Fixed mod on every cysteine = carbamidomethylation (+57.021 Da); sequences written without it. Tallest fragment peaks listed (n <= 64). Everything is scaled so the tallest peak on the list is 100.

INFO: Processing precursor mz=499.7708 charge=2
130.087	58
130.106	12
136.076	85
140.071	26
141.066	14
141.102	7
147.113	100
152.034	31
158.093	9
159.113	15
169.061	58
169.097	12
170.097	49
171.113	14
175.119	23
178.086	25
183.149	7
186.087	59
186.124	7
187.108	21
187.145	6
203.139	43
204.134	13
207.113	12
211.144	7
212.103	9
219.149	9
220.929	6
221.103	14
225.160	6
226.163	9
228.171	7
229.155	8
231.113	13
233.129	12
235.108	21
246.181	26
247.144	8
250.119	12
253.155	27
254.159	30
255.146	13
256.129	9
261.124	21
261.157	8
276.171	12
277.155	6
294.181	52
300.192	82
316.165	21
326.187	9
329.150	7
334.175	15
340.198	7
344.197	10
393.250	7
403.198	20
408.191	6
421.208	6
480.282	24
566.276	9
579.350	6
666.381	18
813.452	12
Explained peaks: 147.113 y1 | 246.181 y2 | 393.250 y3 | 480.282 y4 | 579.350 y5 | 666.381 y6 | 813.452 y7 | 186.087 b2 | 130.087 y1-NH3 | 228.171 y2-H2O | 229.155 y2-NH3 | 169.061 b2-NH3 | 158.093 a2 | 316.165 int. FSV-H2O | 334.175 int. FSV | 421.208 int. FSVS
Proposed peptide: GQFSVSFVK
Match probability: 0.99
Modifications: none
Formula: C47H71N11O13
Share of listed intensity explained: 33%
Source protein: Alpha-2-HS-glycoprotein (AHSG, A0A5F5Q0V8)
Species: Equus caballus
Observed mass: 997.527 Da
Residues whose order the peaks leave open: G1-Q2

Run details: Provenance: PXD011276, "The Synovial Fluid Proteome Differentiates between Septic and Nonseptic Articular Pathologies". organism=Equus caballus. Sample details: material: synovial fluid; health: osteoarthritis; extract: ProteoMiner low-abundance protein enrichment, on-bead tryptic digest. Cleavage enzyme: trypsin. Instrument for these spectra: Q Exactive.